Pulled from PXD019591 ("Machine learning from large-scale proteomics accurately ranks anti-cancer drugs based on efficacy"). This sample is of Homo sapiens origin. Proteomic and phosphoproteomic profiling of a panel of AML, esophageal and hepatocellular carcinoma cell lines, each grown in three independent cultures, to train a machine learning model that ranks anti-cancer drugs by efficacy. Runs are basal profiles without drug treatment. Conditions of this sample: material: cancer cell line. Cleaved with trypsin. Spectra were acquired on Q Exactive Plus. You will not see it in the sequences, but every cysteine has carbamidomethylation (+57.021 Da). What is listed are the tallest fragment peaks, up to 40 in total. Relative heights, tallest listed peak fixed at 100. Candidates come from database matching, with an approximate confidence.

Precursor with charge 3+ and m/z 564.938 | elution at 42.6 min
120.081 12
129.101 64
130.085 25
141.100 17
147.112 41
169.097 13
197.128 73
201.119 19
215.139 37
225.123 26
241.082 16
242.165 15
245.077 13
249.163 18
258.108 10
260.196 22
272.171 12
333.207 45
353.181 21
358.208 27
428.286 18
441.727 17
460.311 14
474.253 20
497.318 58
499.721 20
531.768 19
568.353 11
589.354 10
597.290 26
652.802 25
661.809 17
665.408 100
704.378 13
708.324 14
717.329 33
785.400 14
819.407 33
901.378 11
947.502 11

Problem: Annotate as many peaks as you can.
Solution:
147.11: y1
260.20: y2
460.31: y4
589.35: y5
704.38: y6
819.41: y7
947.50: y8
474.25: y8^2+
531.77: y9^2+
597.29: y10^2+
661.81: y11^2+
129.10: y1-H2O
130.09: y1-NH3
652.80: y11-H2O^2+
717.33: y12-NH3^2+
225.12: b2-H2O
353.18: b3-H2O
215.14: a2

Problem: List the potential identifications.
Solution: ELQEMDKDDESLIK 0.99